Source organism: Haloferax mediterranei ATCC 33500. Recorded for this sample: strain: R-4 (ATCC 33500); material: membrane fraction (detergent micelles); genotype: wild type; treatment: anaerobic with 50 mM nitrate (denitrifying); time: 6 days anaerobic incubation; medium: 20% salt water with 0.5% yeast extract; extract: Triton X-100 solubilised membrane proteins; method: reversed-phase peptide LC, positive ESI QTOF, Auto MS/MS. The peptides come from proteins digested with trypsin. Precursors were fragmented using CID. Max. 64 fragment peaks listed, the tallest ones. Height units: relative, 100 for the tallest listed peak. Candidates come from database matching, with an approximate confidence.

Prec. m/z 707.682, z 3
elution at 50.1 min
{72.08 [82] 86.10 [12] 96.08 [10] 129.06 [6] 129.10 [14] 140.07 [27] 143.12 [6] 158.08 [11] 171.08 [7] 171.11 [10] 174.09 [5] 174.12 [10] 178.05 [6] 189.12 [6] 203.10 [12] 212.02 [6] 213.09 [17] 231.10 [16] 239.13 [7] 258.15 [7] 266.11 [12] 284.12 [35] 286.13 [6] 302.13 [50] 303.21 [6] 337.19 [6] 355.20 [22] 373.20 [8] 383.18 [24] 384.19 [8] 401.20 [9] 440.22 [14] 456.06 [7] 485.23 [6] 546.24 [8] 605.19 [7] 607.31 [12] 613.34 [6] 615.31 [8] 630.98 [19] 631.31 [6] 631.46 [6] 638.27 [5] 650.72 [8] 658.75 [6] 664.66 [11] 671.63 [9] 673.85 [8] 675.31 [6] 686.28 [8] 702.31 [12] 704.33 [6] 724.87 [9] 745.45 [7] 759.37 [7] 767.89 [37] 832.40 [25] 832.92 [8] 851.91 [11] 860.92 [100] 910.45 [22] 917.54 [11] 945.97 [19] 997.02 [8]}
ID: ETAVGESTDDQATALSELRK
Confidence in the match: good
Modified residues: none | Elemental formula: C86H145N25O37 | Bond coverage: 9 of 19
Ion assignments: V immonium 72.08 | L/I immonium 86.10 | y1-H2O 129.10 | AV-CO internal 143.12 | AV internal 171.11 | a2 203.10 | b2-H2O 213.09 | b2 231.10 | b3-H2O 284.12 | b3 302.13 | y2 303.21 | b4 401.20 | b5-H2O 440.22 | y18(3+) 630.98 | y12(2+) 673.85 | y6 745.45 | y14-NH3(2+) 759.37 | y14(2+) 767.89 | y15(2+) 832.40 | y16-H2O(2+) 851.91 | y16(2+) 860.92 | y17(2+) 910.45 | y8 917.54 | y18(2+) 945.97